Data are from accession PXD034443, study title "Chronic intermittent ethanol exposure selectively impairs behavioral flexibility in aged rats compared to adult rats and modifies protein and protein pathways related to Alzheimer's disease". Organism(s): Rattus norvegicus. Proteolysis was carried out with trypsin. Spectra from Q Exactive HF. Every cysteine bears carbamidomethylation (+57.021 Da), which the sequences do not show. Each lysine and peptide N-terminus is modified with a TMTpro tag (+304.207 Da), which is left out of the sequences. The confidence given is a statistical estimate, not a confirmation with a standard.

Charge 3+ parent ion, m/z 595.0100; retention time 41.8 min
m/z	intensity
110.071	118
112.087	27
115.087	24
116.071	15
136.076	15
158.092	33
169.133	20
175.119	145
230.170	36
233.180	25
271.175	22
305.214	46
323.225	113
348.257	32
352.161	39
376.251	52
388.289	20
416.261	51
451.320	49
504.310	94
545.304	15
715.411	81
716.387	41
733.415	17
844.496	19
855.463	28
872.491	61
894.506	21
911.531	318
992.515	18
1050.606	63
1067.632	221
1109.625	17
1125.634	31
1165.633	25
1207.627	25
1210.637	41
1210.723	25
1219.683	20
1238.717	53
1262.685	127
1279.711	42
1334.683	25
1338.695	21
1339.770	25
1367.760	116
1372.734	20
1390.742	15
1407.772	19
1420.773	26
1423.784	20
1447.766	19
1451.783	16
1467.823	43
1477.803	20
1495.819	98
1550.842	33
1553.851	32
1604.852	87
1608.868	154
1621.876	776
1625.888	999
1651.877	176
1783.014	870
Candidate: AQPDRPVGLEQLR
How sure: firm
PTMs: only the fixed ones
Precursor mass error: +0.5 ppm
Share of listed intensity explained: 49%
Bond coverage: 10 of 12
Protein: Acireductone dioxygenase (Adi1, Q562C9)
Protein positions: 20-32
Protein's organism: Rattus norvegicus
Residues whose order the peaks leave open: P3-D4, P6-V7
Peaks accounted for:
| m/z | ion |
|---|---|
| 1783.014 | precursor |
| 911.531 | y8 |
| 1067.632 | y9 |
| 175.119 | y1 |
| 1262.685 | y11-NH3 |
| 1367.760 | b10 |
| 1495.819 | b11 |
| 504.310 | b2 |
| 715.411 | y6 |
| 1050.606 | b7-H2O |
| 872.491 | b5 |
| 1238.717 | b9 |
| 376.251 | b1 |
| 416.261 | y3 |
| 305.214 | whole tag |
| 1467.823 | a11 |
| 1279.711 | y11 |
| 716.387 | b4 |
| 158.092 | y1-NH3 |
| 348.257 | a1 |
| 1125.634 | b8 |
| 855.463 | b5-NH3 |
| 112.087 | R-NH3 immonium |
| 1210.723 | a9 |
| 1339.770 | a10 |
| 1165.633 | y10-NH3 |
| 271.175 | y2-NH3 |
| 894.506 | y8-NH3 |
| 1477.803 | b11-H2O |
| 1407.772 | y12 |
| 844.496 | a5 |
| 545.304 | y4 |
| 1390.742 | y12-NH3 |